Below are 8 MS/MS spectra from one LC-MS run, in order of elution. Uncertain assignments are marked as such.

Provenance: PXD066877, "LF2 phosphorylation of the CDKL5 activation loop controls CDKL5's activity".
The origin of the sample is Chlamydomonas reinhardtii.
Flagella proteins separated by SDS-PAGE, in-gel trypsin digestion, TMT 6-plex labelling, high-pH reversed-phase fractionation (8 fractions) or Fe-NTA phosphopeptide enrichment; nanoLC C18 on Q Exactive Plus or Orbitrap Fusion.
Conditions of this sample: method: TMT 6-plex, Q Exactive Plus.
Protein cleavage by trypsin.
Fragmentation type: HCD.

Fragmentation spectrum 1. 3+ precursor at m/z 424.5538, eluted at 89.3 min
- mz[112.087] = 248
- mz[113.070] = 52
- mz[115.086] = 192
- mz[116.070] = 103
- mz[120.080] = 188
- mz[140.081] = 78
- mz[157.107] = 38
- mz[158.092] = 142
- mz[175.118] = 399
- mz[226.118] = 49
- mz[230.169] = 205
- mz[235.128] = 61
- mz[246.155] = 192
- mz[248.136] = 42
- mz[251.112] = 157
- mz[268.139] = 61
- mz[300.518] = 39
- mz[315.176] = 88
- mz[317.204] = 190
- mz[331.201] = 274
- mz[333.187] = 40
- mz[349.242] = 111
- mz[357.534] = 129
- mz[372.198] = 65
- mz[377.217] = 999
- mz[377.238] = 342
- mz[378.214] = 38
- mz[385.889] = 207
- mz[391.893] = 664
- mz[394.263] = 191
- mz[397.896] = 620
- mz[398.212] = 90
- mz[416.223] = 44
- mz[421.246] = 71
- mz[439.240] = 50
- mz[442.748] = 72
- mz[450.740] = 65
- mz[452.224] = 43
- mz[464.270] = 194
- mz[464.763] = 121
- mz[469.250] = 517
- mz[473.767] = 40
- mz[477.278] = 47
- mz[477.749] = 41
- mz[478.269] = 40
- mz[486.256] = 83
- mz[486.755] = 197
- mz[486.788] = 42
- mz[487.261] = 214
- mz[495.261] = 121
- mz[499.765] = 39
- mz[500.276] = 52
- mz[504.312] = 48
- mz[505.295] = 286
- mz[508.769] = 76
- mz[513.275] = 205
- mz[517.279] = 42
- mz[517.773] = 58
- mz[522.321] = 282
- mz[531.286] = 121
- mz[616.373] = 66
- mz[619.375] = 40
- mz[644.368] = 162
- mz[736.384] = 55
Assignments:
* 112.087 = immonium R-NH3
* 120.080 = immonium F
* 157.107 = y1-H2O
* 158.092 = y1-NH3
* 175.118 = y1
* 230.169 = intact tag
* 246.155 = y2
* 315.176 = y3-H2O
* 331.201 = b3++
* 333.187 = y3
* 349.242 = a1
* 377.238 = b1
* 391.893 = prec-H3PO4+++
* 416.223 = y4-H3PO4
* 421.246 = b5-H3PO4++
* 464.763 = b6-H3PO4++
* 500.276 = b7-H3PO4++
* 505.295 = b2
* 513.275 = y5-H3PO4
* 644.368 = b3-NH3
Best candidate: [+229.1629]-FQRPT[+79.9663]SAR
Est. probability: 95%
Alternative assignments: n/a

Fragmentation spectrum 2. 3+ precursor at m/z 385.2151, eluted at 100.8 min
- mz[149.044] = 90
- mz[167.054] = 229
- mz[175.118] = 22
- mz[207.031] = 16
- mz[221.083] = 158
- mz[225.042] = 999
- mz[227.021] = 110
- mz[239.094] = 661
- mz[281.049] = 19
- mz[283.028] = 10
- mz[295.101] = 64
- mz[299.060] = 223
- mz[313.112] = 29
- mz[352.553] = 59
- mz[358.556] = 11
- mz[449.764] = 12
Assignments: no assignments
Best candidate: unknown

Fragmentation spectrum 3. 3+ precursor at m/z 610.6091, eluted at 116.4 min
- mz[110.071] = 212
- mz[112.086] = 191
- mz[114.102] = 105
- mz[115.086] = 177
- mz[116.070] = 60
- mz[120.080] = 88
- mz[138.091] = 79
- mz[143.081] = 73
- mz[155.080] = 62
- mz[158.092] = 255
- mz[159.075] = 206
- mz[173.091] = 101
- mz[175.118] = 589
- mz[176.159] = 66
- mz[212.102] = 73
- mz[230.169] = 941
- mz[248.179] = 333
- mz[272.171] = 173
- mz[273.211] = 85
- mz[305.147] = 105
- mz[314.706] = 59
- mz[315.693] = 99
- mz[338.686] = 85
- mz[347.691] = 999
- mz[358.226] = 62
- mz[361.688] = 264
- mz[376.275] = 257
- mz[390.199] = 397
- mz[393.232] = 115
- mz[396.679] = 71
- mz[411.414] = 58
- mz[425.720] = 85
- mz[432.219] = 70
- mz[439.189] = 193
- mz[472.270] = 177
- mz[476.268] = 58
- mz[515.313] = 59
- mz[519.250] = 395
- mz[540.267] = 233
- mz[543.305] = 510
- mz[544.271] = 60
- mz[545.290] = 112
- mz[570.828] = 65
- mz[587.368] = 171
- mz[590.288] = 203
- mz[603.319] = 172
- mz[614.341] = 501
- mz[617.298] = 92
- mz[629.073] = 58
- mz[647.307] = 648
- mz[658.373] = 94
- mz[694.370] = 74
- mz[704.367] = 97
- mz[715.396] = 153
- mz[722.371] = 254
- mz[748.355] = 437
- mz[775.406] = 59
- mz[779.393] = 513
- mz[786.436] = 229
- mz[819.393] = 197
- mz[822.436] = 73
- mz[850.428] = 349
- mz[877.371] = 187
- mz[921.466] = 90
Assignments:
* 112.086 = immonium R-NH3
* 120.080 = immonium F
* 158.092 = y1-NH3
* 175.118 = y1
* 230.169 = intact tag
* 272.171 = y2
* 361.688 = y5++
* 390.199 = b1
* 722.371 = y5
Best candidate: [+229.1629]-C[+57.0215]M[+15.9949]SFIGS[+79.9663]RYMPR
Est. probability: 15%
Alternative assignments: [+229.1629]-C[+57.0215]M[+15.9949]S[+79.9663]FIGSRYMPR 10%

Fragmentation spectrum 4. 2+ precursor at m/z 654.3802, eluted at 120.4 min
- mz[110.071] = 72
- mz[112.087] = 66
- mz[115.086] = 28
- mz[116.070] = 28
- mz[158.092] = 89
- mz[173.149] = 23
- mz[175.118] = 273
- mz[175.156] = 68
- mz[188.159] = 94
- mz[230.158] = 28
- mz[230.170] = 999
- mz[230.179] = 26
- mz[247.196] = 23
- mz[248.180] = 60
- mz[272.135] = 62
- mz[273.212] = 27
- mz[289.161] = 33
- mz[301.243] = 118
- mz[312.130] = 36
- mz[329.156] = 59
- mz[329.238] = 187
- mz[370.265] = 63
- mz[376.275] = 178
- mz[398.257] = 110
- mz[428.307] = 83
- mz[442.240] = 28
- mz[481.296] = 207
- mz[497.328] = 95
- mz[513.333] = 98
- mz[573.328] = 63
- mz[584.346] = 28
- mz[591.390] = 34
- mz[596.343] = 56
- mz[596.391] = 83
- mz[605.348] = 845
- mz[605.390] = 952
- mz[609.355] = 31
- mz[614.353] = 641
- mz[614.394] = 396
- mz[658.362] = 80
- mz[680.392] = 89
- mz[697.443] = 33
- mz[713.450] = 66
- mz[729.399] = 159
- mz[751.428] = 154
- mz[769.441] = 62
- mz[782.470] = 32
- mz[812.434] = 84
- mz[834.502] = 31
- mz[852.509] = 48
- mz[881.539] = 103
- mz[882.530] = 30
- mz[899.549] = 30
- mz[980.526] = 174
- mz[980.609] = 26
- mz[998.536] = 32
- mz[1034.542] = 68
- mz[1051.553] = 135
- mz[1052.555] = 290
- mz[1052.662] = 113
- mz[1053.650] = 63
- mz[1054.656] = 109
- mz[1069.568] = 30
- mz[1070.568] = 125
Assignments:
* 110.071 = immonium H
* 230.170 = intact tag
* 301.243 = a1
* 329.238 = b1
* 376.275 = y1
* 428.307 = b2
* 497.328 = b3-H3PO4
* 513.333 = y2
* 596.391 = b4-H3PO4
* 605.390 = prec-H3PO4++
* 697.443 = b5-H3PO4
* 713.450 = y4
* 782.470 = y5-H3PO4
* 834.502 = b6-H3PO4
* 881.539 = y6-H3PO4
Best candidate: [+229.1629]-VVS[+79.9663]VTHK[+229.1629]
Est. probability: 95%
Alternative assignments: n/a

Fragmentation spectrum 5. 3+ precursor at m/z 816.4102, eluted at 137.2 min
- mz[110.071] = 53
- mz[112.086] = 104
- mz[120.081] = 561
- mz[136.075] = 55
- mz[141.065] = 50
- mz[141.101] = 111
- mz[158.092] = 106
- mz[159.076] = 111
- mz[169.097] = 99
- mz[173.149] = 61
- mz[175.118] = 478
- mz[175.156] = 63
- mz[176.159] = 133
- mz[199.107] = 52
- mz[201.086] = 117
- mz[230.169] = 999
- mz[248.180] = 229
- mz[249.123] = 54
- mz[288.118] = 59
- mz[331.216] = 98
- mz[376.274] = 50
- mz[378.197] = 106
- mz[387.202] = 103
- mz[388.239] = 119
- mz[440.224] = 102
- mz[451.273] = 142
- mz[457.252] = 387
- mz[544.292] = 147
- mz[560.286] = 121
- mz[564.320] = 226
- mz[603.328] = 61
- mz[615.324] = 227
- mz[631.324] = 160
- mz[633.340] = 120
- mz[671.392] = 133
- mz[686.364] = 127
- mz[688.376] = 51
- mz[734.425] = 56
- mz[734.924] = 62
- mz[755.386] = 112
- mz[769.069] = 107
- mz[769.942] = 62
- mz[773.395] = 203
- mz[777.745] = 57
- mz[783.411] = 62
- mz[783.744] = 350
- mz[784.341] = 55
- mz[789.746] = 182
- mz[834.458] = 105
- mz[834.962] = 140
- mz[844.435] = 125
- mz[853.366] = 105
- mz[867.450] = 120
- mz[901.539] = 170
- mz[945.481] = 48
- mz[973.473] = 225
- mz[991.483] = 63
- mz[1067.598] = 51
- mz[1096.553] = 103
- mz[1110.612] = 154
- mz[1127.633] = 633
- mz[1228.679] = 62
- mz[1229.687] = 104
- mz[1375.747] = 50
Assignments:
* 112.086 = immonium R-NH3
* 120.081 = immonium F
* 141.065 = int. SA-H2O
* 141.101 = int. PA-CO
* 158.092 = y1-NH3
* 159.076 = int. SA
* 169.097 = int. PA
* 175.118 = y1
* 199.107 = int. TP
* 201.086 = int. AE
* 230.169 = intact tag
* 249.123 = int. FT
* 288.118 = int. SAE
* 331.216 = b1
* 388.239 = b2
* 440.224 = y4-NH3
* 451.273 = y6++
* 457.252 = y4
* 544.292 = b4-H3PO4
* 564.320 = y8++
* 615.324 = b5-H3PO4
* 631.324 = y16+++
* 671.392 = int. PESK[+229.1629]
* 686.364 = b6-H3PO4
* 688.376 = y10++
* 773.395 = b7-H3PO4
* 783.411 = prec-H3PO4+++
* 783.744 = prec-H3PO4+++ 13C
* 784.341 = b6
* 844.435 = b8-H3PO4
* 853.366 = b7-H2O
* 867.450 = y14++
* 901.539 = y6
* 973.473 = b9-H3PO4
* 1110.612 = y8-NH3
* 1127.633 = y8
* 1228.679 = y9
* 1229.687 = y9 13C
* 1375.747 = y10
Best candidate: [+229.1629]-TGS[+79.9663]SAASAEFTPESK[+229.1629]PANR via the M+1 peak
Est. probability: 90%
Alternative assignments: n/a

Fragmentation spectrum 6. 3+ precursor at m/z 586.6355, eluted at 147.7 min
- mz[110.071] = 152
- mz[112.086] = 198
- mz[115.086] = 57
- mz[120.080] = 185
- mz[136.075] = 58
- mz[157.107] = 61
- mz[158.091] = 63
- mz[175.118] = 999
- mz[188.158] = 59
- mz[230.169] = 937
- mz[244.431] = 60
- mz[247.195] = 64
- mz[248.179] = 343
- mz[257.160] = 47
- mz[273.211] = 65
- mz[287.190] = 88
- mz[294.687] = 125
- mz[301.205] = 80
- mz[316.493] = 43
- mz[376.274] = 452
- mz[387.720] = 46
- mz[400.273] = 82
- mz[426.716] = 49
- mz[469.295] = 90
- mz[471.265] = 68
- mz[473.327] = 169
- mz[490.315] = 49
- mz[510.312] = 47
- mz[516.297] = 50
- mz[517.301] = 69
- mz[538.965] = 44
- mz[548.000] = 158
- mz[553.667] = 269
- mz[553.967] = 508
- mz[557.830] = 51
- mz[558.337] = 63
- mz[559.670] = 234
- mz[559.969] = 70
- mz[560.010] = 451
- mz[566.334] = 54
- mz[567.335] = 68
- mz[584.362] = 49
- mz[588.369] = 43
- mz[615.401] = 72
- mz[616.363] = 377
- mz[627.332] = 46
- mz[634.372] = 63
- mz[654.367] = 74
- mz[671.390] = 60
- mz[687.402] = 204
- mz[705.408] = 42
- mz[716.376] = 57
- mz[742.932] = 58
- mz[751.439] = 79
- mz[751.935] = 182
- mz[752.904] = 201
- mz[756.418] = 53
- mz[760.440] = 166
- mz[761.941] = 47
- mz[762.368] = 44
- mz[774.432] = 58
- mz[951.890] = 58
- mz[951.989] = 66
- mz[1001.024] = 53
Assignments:
* 112.086 = immonium R-NH3
* 120.080 = immonium F
* 157.107 = y1-H2O
* 158.091 = y1-NH3
* 175.118 = y1
* 230.169 = intact tag
* 287.190 = b1
* 400.273 = b2
* 469.295 = b3-H2O
* 510.312 = y4-NH3
* 553.967 = prec-H3PO4+++
* 567.335 = y5-NH3
* 584.362 = y5
* 616.363 = b4-H2O
* 634.372 = b4
* 654.367 = y6-NH3
* 671.390 = y6
* 687.402 = b5-H2O
* 705.408 = b5
* 774.432 = b6-H3PO4
Best candidate: [+229.1629]-GLSFAS[+79.9663]NTSGPVRR
Est. probability: 60%
Alternative assignments: [+229.1629]-GLSFASNT[+79.9663]SGPVRR 25%; [+229.1629]-GLS[+79.9663]FASNTSGPVRR 15%
Source protein: Uncharacterized protein (CHLRE_06g308650v5, A0A2K3DRI4) | Protein's organism: Chlamydomonas reinhardtii

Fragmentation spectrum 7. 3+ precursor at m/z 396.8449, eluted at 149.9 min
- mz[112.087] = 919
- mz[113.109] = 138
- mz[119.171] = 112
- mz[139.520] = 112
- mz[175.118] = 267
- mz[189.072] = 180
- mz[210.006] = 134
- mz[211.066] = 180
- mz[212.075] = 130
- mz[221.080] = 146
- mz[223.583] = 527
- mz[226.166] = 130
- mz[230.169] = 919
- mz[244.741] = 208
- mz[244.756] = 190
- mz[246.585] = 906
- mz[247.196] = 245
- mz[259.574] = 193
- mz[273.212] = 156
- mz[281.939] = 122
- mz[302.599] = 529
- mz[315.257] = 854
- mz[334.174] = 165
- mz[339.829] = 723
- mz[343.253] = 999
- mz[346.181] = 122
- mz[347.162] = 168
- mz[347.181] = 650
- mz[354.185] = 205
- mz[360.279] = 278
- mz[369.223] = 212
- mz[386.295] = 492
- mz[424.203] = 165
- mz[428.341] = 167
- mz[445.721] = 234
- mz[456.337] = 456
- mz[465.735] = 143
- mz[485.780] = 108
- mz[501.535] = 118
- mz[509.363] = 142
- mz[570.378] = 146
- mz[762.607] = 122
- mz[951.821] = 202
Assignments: no assignments
Best candidate: no reliable match

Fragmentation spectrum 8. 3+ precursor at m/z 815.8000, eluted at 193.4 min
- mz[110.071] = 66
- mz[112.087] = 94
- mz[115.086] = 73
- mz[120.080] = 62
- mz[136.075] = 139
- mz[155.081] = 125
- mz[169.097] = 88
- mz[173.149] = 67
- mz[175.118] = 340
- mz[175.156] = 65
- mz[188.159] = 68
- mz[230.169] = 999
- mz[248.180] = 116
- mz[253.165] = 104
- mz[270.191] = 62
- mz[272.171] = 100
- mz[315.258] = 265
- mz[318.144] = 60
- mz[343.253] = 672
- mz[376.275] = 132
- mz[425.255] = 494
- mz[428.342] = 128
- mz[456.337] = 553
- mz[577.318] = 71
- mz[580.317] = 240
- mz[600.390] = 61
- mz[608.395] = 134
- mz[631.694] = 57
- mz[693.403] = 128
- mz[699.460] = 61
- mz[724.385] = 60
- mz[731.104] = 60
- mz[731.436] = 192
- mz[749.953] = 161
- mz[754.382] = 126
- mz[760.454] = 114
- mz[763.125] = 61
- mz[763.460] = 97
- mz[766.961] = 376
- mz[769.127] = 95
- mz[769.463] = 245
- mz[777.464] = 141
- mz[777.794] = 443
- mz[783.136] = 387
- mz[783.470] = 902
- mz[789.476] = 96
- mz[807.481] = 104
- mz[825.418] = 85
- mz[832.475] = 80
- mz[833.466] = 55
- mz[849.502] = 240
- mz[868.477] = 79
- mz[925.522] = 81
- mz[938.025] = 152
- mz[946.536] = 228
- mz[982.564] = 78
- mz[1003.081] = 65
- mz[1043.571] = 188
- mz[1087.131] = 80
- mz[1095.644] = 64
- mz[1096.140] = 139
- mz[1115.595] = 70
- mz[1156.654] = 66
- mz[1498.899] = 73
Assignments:
* 112.087 = immonium R-NH3
* 120.080 = immonium F
* 175.118 = y1
* 230.169 = intact tag
* 315.258 = a1
* 343.253 = b1
* 425.255 = y8-H3PO4++
* 428.342 = a2
* 456.337 = b2
* 580.317 = y6-H3PO4
* 608.395 = b7++
* 749.953 = b10++
* 760.454 = int. PGTFK[+229.1629]
* 783.136 = prec-H3PO4+++
* 783.470 = prec-H3PO4+++ 13C
* 849.502 = y8-H3PO4
* 946.536 = y16-H3PO4++
* 1003.081 = y17-H3PO4++
* 1498.899 = b10
Best candidate: [+229.1629]-LLPGTFK[+229.1629]PADLRPPS[+79.9663]AAR
Est. probability: 85%
Alternative assignments: n/a
Source protein: Guanylate kinase 1 (CHLRE_08g377350v5, A0A2K3DHS7) | Protein's organism: Chlamydomonas reinhardtii